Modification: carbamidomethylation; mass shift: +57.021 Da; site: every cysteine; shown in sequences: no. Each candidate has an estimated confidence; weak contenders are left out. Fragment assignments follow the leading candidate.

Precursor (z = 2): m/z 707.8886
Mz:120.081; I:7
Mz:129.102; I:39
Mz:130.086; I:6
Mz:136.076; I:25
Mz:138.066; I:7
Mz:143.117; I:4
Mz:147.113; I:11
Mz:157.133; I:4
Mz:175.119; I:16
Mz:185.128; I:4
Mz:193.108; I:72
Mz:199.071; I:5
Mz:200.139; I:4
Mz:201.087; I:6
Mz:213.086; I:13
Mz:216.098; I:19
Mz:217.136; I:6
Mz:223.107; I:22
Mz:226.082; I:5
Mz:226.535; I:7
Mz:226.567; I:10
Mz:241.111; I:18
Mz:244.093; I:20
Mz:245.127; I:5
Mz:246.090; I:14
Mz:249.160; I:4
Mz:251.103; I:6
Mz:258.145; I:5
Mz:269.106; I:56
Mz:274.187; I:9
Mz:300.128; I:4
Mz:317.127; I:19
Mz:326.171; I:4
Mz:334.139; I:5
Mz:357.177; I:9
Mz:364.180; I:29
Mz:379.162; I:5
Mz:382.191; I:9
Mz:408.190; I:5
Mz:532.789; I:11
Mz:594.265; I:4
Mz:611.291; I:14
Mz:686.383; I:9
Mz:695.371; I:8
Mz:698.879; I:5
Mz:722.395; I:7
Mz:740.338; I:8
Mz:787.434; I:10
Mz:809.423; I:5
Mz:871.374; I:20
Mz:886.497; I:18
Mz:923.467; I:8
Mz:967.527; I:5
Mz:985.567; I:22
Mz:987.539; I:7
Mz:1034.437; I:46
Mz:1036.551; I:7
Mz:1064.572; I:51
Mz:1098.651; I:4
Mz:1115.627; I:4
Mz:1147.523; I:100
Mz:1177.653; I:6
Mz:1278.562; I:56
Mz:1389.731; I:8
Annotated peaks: 175.119 is y1, 274.187 is y2, 686.383 is y6, 787.434 is y7, 886.497 is y8, 985.567 is y9, 1098.651 is y10, 246.090 is b2, 317.127 is b3, 809.423 is b8-NH3, 698.879 is parent-H2O++
Call: MNAIVVTPVTDVR - 90%
Modifications: none; Formula: C61H107N17O19S; Bonds covered: 8 of 12; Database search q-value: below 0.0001; Protein match: Cell wall-associated hydrolase, invasion-associated protein (Ferpe_1215, H9UCR0); Protein's organism: Fervidobacterium pennivorans; Measured neutral mass: 1413.763 Da; Peptide ends: one end was not made by the enzyme; Stretches of unproven order: M1-N2, P8-D11

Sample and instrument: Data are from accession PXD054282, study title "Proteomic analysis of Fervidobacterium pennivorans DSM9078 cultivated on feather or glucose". Sample species: Fervidobacterium pennivorans DSM 9078. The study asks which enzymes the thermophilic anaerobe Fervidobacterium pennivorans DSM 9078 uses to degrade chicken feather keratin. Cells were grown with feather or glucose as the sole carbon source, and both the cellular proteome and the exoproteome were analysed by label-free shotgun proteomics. Experimental condition: strain: DSM 9078; genome: CP003260. The protease used was trypsin. Note that the instrument was Orbitrap Exploris 480.